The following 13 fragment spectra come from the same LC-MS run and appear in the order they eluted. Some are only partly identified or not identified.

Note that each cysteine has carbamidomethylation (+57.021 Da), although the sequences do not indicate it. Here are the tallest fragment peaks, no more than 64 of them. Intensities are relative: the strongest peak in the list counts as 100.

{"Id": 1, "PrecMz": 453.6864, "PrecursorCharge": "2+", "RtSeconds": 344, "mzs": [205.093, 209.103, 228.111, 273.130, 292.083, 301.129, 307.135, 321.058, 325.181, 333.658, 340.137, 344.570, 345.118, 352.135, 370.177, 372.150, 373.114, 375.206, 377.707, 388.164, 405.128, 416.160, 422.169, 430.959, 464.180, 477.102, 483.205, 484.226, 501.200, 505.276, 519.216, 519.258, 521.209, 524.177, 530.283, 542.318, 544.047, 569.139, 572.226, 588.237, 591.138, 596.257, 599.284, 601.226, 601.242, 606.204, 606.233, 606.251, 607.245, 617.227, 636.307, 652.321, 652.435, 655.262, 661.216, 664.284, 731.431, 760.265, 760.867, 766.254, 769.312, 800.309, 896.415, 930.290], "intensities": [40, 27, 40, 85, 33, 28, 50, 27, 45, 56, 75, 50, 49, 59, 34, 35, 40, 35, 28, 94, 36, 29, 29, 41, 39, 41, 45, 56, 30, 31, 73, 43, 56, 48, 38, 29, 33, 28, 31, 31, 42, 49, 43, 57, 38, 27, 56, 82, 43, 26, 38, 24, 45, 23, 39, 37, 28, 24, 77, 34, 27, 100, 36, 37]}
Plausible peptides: {"HYSPDCK": "near certain, 98%"}
Fragment annotation: 388.164 (b3); 273.130 (a2); 606.251 (y5); 519.216 (y4); 307.135 (y2); 588.237 (y5-H2O); 501.200 (y4-H2O); 422.169 (y3); 301.129 (b2); 769.312 (y6); 760.265 (b6)

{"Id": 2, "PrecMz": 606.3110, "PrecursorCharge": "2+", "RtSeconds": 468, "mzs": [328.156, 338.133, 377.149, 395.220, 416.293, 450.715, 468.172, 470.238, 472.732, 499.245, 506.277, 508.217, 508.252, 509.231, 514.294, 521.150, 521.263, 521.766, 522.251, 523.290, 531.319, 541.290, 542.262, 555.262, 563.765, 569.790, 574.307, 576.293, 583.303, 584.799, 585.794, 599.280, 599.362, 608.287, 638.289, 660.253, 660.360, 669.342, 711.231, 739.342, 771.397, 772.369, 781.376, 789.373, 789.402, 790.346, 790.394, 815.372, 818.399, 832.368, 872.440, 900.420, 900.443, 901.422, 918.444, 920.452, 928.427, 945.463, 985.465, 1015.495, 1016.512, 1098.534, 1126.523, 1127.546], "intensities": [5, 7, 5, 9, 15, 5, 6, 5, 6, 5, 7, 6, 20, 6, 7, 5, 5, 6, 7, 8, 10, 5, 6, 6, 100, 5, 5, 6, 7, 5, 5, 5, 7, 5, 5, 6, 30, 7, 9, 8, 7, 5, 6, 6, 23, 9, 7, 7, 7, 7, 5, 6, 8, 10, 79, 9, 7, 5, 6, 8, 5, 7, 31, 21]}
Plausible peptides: {"LT(-18.01)PEEEDRLK": "very likely, 90%"}
Fragment annotation: 918.444 (y7); 660.360 (y5); 789.402 (y6); 508.252 (y8²⁺); 416.293 (y3); 901.422 (y7-NH3); 531.319 (y4); 1015.495 (y8); 514.294 (y4-NH3); 771.397 (y6-H2O); 1098.534 (y9); 772.369 (y6-NH3); 499.245 (y8-H2O²⁺)

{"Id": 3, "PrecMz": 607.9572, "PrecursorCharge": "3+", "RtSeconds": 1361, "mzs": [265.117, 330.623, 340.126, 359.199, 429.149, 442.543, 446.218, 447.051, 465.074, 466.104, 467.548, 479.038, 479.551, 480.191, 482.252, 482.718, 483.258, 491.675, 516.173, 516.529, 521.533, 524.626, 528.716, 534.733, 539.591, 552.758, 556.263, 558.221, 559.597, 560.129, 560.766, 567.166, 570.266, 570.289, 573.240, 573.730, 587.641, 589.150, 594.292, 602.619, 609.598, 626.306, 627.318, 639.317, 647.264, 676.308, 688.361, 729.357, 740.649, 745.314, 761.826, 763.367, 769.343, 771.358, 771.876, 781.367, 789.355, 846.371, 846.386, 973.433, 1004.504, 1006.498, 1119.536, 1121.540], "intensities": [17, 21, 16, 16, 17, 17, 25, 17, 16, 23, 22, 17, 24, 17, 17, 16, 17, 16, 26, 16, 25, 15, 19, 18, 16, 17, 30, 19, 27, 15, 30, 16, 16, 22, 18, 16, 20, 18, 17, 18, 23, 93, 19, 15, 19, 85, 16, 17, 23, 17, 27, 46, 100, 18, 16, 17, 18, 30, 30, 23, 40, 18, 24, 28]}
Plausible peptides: {"LK(+43.01)GETMDLQHGSSFTK": "very likely, 85%"}
Fragment annotation: 769.343 (y14²⁺); 626.306 (y6); 676.308 (y12²⁺); 763.367 (y7); 1004.504 (y9); 846.386 (y15-NH3²⁺); 446.218 (y8²⁺); 1119.536 (y10); 482.252 (y4); 570.266 (y15³⁺)

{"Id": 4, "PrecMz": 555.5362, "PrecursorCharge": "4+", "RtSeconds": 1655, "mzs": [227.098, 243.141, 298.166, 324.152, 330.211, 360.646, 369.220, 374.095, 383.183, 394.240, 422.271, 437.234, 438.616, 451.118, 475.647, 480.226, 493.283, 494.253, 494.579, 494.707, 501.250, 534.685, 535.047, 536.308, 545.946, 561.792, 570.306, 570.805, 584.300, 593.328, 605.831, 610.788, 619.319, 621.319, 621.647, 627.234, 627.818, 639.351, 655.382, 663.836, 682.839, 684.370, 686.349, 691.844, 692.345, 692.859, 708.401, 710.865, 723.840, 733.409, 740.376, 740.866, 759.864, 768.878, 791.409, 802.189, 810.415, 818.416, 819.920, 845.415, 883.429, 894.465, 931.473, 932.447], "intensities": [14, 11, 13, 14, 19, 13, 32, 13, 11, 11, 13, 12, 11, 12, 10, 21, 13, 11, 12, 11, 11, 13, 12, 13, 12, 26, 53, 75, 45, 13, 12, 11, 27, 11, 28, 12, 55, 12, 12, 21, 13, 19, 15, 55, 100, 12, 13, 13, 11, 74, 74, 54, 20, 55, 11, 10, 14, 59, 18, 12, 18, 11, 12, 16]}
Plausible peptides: {"FPLPEVGPGADTCKPQRPPR": "very likely, 90%"}
Fragment annotation: 733.409 (y6-NH3); 740.376 (y13²⁺); 818.416 (y15²⁺); 691.844 (y12²⁺); 627.818 (y10²⁺); 768.878 (y14²⁺); 570.306 (y9²⁺); 584.300 (b5); 369.220 (y3); 619.319 (y10-NH3²⁺); 561.792 (y9-NH3²⁺); 759.864 (y14-H2O²⁺); 330.211 (a3); 593.328 (int. PLPEVG); 682.839 (y12-H2O²⁺); 536.308 (int. PLPEV); 545.946 (y15³⁺); 437.234 (int. PLPE); 931.473 (y17²⁺); 894.465 (b9); 621.319 (y17³⁺)

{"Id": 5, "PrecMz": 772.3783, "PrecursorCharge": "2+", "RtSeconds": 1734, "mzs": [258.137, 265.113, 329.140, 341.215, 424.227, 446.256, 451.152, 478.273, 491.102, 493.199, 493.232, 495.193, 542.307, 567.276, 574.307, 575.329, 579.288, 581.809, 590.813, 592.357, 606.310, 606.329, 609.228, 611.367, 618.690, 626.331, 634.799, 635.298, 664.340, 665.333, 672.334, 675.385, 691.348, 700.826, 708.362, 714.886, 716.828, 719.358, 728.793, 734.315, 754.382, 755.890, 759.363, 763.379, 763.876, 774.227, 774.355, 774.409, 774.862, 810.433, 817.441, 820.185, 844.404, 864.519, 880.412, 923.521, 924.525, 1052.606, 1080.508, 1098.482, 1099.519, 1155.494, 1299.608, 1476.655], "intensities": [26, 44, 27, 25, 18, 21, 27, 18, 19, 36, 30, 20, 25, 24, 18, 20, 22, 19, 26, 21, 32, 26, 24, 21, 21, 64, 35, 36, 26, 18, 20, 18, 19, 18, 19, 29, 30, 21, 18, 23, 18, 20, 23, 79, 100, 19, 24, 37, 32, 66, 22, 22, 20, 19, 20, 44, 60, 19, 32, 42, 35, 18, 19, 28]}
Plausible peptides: {"EYAEQLHVQLADK": "near certain, 99%"}
Fragment annotation: 763.876 (p-NH3²⁺); 763.379 (p-H2O²⁺); 810.433 (y7); 626.331 (y11²⁺); 923.521 (y8); 265.113 (a2); 1080.508 (b9-H2O); 329.140 (int. AEQ); 590.813 (y10²⁺); 341.215 (int. VQL); 446.256 (y4); 581.809 (y10-H2O²⁺); 574.307 (y5); 478.273 (int. QLHV)

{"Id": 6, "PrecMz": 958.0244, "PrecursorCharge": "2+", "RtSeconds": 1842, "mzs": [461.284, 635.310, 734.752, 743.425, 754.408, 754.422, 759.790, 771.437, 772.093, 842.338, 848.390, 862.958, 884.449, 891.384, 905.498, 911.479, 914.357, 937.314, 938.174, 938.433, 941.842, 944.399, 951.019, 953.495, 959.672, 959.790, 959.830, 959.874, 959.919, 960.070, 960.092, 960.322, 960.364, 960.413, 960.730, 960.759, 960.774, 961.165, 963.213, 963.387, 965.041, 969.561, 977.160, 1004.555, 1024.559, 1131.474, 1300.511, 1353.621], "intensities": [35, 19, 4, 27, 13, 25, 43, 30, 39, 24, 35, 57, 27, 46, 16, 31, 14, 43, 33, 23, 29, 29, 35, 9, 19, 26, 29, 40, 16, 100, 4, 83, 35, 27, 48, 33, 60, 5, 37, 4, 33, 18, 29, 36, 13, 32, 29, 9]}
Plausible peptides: {"VYLQLHHLPPEQLATR": "long shot, 35%"}
Fragment annotation: 1004.555 (b8); 911.479 (y8); 754.422 (b6); 1024.559 (y9)

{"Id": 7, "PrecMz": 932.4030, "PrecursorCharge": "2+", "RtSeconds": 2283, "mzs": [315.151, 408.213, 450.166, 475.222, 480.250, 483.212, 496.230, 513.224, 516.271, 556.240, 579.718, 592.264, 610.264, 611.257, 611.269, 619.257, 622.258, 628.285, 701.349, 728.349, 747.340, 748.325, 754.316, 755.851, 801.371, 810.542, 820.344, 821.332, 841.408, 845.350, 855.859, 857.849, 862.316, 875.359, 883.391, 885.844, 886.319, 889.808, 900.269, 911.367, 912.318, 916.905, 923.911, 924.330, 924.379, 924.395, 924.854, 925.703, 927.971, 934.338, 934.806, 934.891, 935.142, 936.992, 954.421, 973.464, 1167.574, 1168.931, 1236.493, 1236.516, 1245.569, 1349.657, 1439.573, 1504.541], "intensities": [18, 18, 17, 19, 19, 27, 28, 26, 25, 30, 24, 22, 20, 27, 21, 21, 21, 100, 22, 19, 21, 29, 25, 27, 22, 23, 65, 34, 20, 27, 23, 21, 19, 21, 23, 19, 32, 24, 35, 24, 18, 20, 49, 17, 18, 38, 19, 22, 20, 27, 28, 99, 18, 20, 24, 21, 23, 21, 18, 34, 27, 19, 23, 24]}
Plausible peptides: {"PQSLSDPNNYHEFCR": "toss-up, 55%"}
Fragment annotation: 628.285 (b6); 923.911 (p-NH3²⁺); 1236.516 (y9); 748.325 (y5); 496.230 (b5-NH3); 611.257 (y4); 845.350 (b14²⁺); 513.224 (y7²⁺); 911.367 (y6); 875.359 (y14-NH3²⁺); 611.269 (b6-NH3)

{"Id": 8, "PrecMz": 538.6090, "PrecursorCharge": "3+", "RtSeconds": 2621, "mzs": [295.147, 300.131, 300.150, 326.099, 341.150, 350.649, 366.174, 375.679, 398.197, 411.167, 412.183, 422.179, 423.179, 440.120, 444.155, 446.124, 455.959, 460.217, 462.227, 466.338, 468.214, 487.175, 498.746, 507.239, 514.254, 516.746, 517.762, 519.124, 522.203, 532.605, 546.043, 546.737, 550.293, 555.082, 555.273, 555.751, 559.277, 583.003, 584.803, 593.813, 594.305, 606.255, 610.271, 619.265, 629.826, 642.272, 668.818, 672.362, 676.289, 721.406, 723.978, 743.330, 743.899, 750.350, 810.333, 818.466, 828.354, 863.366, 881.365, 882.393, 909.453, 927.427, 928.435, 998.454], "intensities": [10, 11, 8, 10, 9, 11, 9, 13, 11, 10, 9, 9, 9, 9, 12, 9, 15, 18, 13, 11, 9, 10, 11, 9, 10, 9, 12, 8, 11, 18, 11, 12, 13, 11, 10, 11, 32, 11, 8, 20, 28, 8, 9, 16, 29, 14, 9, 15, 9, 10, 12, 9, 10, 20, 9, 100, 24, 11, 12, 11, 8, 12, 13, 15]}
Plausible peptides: {"QDIASGSHPFSQVLK": "toss-up, 55%"}
Fragment annotation: 818.466 (y7); 593.813 (y11²⁺); 460.217 (int. PFSQ); 532.605 (p-H2O³⁺); 642.272 (b7-NH3); 550.293 (y10²⁺); 555.751 (b11-NH3²⁺); 668.818 (b13-H2O²⁺); 584.803 (y11-H2O²⁺)

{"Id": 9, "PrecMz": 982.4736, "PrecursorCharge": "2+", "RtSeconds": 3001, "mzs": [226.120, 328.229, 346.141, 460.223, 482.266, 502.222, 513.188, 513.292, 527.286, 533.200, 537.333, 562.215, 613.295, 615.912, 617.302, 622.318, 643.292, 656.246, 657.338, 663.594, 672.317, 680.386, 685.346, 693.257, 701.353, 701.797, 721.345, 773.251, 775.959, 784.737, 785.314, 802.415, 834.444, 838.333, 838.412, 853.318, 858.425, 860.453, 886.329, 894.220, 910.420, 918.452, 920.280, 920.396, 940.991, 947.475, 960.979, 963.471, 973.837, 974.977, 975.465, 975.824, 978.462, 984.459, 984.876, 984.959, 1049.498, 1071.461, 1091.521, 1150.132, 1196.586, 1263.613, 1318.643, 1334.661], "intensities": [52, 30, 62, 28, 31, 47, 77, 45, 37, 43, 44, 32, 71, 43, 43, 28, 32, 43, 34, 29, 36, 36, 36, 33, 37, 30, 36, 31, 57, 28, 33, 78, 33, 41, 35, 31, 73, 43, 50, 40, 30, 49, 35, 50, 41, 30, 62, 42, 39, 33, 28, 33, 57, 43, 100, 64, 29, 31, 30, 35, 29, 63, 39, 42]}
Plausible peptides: {"MDVLK(+43.01)ATAEQISSQTGNK": "long shot, 35%"}
Fragment annotation: 802.415 (b7); 613.295 (b5-NH3); 1263.613 (y12); 346.141 (b3); 1334.661 (y13); 701.353 (b6); 721.345 (y7); 834.444 (y8); 1091.521 (y10); 622.318 (b11²⁺)

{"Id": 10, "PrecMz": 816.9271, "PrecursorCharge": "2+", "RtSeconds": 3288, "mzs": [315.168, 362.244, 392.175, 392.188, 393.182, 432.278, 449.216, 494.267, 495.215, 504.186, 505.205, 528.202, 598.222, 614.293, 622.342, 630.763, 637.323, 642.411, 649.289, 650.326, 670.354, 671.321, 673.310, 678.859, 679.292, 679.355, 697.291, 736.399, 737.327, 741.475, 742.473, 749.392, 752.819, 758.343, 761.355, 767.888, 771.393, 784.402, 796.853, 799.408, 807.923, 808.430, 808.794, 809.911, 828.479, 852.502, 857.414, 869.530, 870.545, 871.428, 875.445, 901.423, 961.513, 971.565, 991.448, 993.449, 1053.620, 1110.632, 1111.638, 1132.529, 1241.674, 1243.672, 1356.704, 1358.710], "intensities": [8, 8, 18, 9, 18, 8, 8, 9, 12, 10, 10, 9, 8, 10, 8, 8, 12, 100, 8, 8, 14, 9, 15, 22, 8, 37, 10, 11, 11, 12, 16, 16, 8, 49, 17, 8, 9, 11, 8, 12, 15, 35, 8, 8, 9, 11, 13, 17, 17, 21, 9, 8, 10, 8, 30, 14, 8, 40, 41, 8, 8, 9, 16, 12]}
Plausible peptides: {"YLDMGT(-18.01)TQVPLATLK": "toss-up, 45%", "YLDMGTT(-18.01)QVPLATLK": "toss-up, 45%"}
Positional isomers that this scan does not fully resolve.
Fragment annotation (top candidate): 642.411 (y6); 1111.638 (y11 iso1); 1110.632 (y11); 808.430 (p-NH3²⁺); 991.448 (b9); 678.859 (y13²⁺); 392.175 (b3); 869.530 (y8); 1356.704 (y13); 807.923 (p-H2O²⁺); 670.354 (y13-NH3²⁺); 741.475 (y7); 852.502 (y8-NH3); 505.205 (b4-H2O); 432.278 (y4); 1241.674 (y12); 362.244 (y7-H2O²⁺); 1053.620 (y10)

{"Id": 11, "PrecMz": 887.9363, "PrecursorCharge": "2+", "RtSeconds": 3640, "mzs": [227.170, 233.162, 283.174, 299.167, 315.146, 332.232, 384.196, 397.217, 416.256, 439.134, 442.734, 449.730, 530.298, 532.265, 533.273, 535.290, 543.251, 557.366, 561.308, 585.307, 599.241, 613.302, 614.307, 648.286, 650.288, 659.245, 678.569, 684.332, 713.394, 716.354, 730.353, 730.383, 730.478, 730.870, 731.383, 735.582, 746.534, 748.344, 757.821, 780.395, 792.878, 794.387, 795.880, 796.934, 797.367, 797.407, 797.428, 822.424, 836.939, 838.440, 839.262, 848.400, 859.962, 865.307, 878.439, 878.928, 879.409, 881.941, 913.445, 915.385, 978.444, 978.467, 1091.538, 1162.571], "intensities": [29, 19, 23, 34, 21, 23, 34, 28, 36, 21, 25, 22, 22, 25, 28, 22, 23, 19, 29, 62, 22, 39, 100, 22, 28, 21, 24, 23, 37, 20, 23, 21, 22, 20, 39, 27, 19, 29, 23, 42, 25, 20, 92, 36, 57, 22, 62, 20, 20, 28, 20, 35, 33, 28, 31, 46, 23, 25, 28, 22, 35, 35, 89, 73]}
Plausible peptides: {"ALNQWALDFEGNLQR": "near certain, 99%"}
Fragment annotation: 795.880 (y13²⁺); 1091.538 (y9); 1162.571 (y10); 797.428 (b7); 585.307 (a5); 878.928 (p-H2O²⁺); 780.395 (b7-NH3); 613.302 (b5); 416.256 (y3); 978.467 (y8); 299.167 (b3); 684.332 (b6); 730.353 (y12-NH3²⁺); 530.298 (y4); 716.354 (y6)

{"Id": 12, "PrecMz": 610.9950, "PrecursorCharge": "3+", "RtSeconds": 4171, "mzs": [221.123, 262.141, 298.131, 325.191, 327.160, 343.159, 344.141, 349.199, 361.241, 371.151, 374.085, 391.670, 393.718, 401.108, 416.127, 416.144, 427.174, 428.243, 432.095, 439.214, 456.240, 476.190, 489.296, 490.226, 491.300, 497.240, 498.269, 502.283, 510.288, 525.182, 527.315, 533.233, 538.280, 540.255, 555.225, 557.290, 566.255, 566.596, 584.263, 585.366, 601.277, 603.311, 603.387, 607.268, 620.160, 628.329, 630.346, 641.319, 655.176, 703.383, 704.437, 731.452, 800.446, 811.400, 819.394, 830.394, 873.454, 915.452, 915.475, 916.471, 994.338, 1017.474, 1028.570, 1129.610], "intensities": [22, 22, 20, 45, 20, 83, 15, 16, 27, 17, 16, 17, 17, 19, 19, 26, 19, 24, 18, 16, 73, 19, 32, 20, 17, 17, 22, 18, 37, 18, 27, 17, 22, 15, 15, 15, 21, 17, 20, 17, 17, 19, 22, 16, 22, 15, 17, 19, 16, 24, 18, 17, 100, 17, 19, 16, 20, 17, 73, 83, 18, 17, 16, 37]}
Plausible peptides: {"LVNEVFTIDDT(-18.01)LQTLK": "long shot, 20%", "LVNEVFTIDD(-18.01)TLQTLK": "long shot, 15%"}
Positional isomers that this scan does not fully resolve.
Fragment annotation (top candidate): 800.446 (y7); 343.159 (int. VNE); 916.471 (y8 iso1); 915.475 (y8); 456.240 (b4); 1129.610 (y10); 489.296 (y4); 361.241 (y3); 538.280 (b5-NH3); 490.226 (int. NEVF); 585.366 (y5-NH3); 1028.570 (y9); 439.214 (b4-NH3); 344.141 (int. IDD)

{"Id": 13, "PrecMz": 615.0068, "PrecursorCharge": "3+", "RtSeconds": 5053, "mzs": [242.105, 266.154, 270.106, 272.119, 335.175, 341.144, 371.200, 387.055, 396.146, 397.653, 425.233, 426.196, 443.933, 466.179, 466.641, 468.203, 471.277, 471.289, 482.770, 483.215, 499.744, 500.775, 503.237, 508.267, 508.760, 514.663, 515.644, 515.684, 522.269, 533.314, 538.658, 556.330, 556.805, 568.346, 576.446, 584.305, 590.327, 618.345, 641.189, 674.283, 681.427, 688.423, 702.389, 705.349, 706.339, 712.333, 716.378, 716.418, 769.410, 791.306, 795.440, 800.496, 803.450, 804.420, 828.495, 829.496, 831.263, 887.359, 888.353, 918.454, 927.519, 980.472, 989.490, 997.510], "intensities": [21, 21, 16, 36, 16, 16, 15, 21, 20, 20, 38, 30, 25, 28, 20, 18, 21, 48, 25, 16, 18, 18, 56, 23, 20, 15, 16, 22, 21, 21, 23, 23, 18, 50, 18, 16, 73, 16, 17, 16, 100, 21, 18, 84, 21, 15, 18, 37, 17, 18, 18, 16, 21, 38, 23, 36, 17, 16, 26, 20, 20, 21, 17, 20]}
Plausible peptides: {"IPIFPLFPNVDGVVMGK": "near certain, 99%"}
Fragment annotation: 681.427 (b6); 705.349 (y7); 590.327 (y6); 568.346 (b5); 471.289 (b4); 804.420 (y8); 272.119 (int. VDG); 426.196 (int. PNVD); 508.267 (y10²⁺); 828.495 (b7); 533.314 (y5); 997.510 (y10-H2O); 918.454 (y9); 499.744 (y10-NH3²⁺); 483.215 (int. PNVDG); 335.175 (y3); 800.496 (a7)

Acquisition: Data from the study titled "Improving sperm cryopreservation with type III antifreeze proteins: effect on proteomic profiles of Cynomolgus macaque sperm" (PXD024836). Sample details: organism: Macaca fascicularis; material: sperm. Digestion protease: trypsin. Measurements were performed with timsTOF Pro as the instrument.